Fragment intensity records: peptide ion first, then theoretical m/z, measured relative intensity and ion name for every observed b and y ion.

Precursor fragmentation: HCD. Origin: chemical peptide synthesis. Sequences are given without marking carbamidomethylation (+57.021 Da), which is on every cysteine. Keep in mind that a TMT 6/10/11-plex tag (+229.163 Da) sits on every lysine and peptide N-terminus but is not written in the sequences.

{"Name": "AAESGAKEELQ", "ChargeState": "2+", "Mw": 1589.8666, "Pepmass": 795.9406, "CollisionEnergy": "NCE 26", "masses": [147.076,301.207,372.244,501.287,537.321,588.319,601.843,645.341,666.364,716.378,722.906,875.504,946.541,1003.562,1090.594,1219.637,1290.674], "heights": [3.00,10.00,11.00,18.99,7.00,5.00,16.00,5.00,60.99,5.00,100.00,8.00,4.00,9.00,20.00,7.00,18.99], "assignment": ["y1","b1","b2","b3","b7^2","b4","b8^2","b5","b9^2","b6","b10^2","y5","y6","y7","y8","y9","y10"]}

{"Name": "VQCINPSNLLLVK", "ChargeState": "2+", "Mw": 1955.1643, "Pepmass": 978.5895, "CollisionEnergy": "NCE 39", "masses": [329.239,376.276,457.297,475.344,588.428,617.328,701.512,730.412,814.596,844.455,928.639,941.508,1015.671,1028.540,1112.724,1142.583,1226.767,1255.667,1339.851,1368.751,1481.835,1499.882,1580.903], "heights": [58.01,100.00,43.99,54.00,42.99,58.98,20.00,34.01,9.00,70.02,5.00,2.00,4.00,4.00,22.00,12.00,6.00,9.00,1.00,7.00,3.00,1.00,1.00], "assignment": ["b1","y1","b2","y2","y3","b3","y4","b4","y5","b5","y6","b6","y7","b7","y8","b8","y9","b9","y10","b10","b11","y11","b12"]}

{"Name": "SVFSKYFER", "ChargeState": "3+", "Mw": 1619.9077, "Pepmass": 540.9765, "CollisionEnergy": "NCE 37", "masses": [175.119,304.162,317.202,416.271,451.230,504.318,529.795,563.339,585.850,603.329,614.293,650.371,652.864,659.384,723.905,1058.583,1205.652], "heights": [100.00,5.00,17.00,27.00,5.00,93.02,7.00,18.99,81.01,25.00,13.00,12.00,21.00,48.00,93.99,8.00,6.00], "assignment": ["y1","y2","b1","b2","y3","b5^2","y6^2","b3","b6^2","y7^2","y4","b4","y8^2","b7^2","b8^2","y6","y7"]}

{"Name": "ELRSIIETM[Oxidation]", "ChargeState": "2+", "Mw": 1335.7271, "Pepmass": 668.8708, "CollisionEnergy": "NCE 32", "masses": [166.053,267.101,358.219,359.213,396.144,414.761,471.303,472.297,535.824,586.348,828.514,941.598,978.529,1070.641,1171.688], "heights": [36.01,25.00,11.00,15.00,5.00,9.00,27.00,3.00,100.00,91.99,10.00,18.01,12.00,35.01,11.00], "assignment": ["y1","y2","b4^2","b1","y3","b5^2","b6^2","b2","b7^2","b8^2","b5","b6","y8","b7","b8"]}

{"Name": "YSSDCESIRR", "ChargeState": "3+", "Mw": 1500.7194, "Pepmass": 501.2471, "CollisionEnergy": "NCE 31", "masses": [175.119,222.656,266.172,330.693,331.220,393.234,410.708,444.304,480.266,511.738,531.336,555.254,567.298,660.379,664.311,682.325,820.409,842.355,971.398,1058.430,1171.514], "heights": [22.00,1.00,21.00,3.00,1.00,4.00,100.00,2.00,7.00,1.00,4.00,6.00,7.00,2.00,25.00,66.02,1.00,7.00,7.00,2.00,1.00], "assignment": ["y1","y3^2","y4^2","y5^2","y2","b1","y6^2","y3","b2","y8^2","y4","y9^2","b3","y5","b9^2","b4","y6","b5","b6","b7","b8"]}

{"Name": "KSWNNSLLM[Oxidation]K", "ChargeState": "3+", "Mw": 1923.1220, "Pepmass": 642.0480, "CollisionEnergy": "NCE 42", "masses": [294.218,337.734,376.276,430.773,487.795,523.311,544.816,587.428,588.332,644.874,674.460,701.416,836.511,860.539,974.582,1088.625,1175.657,1288.741,1401.825,1548.861], "heights": [10.00,14.00,66.02,13.00,41.99,11.00,73.00,16.00,100.00,43.99,6.00,16.00,2.00,4.00,7.00,7.00,5.00,3.00,2.00,3.00], "assignment": ["b1^2","b2^2","y1","b3^2","b4^2","y2","b5^2","b1","b6^2","b7^2","b2","b8^2","y5","b3","b4","b5","b6","b7","b8","b9"]}

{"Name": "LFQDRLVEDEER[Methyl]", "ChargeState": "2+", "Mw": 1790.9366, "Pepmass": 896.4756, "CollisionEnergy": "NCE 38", "masses": [189.135,318.177,343.254,447.220,490.323,501.800,530.275,551.335,562.247,587.789,615.856,618.381,651.818,673.369,691.289,725.352,733.408,737.891,790.358,802.412,903.442,1002.593,1059.543,1101.662,1230.704,1345.731,1474.774,1603.817], "heights": [100.00,95.02,77.00,85.01,39.99,2.00,36.01,3.00,21.00,2.00,5.00,18.99,5.00,28.00,5.00,6.00,66.02,9.00,8.00,17.00,13.00,2.00,11.00,2.00,9.00,47.00,10.00,13.00], "assignment": ["y1","y2","b1","y3","b2","b6^2","y8^2","b7^2","y4","y9^2","b8^2","b3","y10^2","b9^2","y5","y11^2","b4","b10^2","y6","b11^2","y7","b6","y8","b7","b8","b9","b10","b11"]}

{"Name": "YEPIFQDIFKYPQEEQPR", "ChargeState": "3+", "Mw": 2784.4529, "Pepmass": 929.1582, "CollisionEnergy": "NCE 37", "masses": [175.119,272.172,393.234,400.230,442.217,522.276,529.273,619.329,658.315,702.378,732.413,775.912,786.374,832.454,870.492,879.481,883.427,889.967,952.024,953.997,1007.540,1027.531,1046.490,1084.073,1122.567,1129.101,1132.599,1193.622,1197.121,1235.651,1257.651,1306.178,1382.719,1403.748,1550.816], "heights": [11.63,27.91,46.51,25.59,2.33,100.00,23.25,13.95,6.98,13.95,37.21,18.60,4.65,58.15,39.53,18.60,69.78,6.98,13.95,2.33,6.98,9.30,32.57,2.33,37.21,4.65,27.91,4.65,2.33,4.65,2.33,4.65,4.65,4.65,6.98], "assignment": ["y1","y2","b1","y3","y7^2","b2","y4","b3","y5","y9^2","b4","y10^2","y6","y11^2","b10^2","b5","y7","y12^2","b11^2","y13^2","b6","y14^2","y8","y15^2","b7","b14^2","y16^2","b15^2","y17^2","b8","b16^2","b17^2","b9","y9","y10"]}

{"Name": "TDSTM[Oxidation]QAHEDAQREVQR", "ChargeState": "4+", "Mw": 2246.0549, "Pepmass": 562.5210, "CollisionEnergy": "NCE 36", "masses": [175.119,303.178,331.218,402.246,423.209,443.746,446.245,446.888,489.575,501.260,531.289,533.277,538.586,559.261,565.781,572.269,572.932,601.280,615.946,623.782,634.325,648.969,669.829,681.296,691.655,733.858,781.360,807.376,886.485,909.419,980.456], "heights": [13.00,3.00,2.00,6.00,28.00,37.99,15.00,7.00,1.00,18.01,6.00,17.00,3.00,3.00,36.01,1.00,1.00,1.00,1.00,2.00,100.00,2.00,50.00,7.00,2.00,23.00,10.00,3.00,3.00,4.00,4.00], "assignment": ["y1","y2","b1","y3","y10^3","y7^2","b2","y11^3","y12^3","y8^2","y4","b3","y13^3","b8^2","y9^2","y14^3","b13^3","y15^3","b14^3","b9^2","b4","b15^3","y11^2","b10^2","b16^3","y12^2","b5","y13^2","y7","b6","b7"]}

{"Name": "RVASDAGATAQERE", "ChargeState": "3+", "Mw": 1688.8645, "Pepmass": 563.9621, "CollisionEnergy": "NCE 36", "masses": [148.060,304.162,379.722,415.240,443.751,479.269,529.793,561.263,565.312,629.341,632.300,693.862,733.348,758.436,804.385,861.406,886.494,932.443], "heights": [7.00,5.00,100.00,6.00,14.00,13.00,15.00,8.00,16.00,8.00,18.99,7.00,18.99,4.00,7.00,15.00,6.00,24.00], "assignment": ["y1","y2","b5^2","b6^2","b7^2","b8^2","b9^2","y4","b10^2","b11^2","y5","b12^2","y6","b5","y7","y8","b7","y9"]}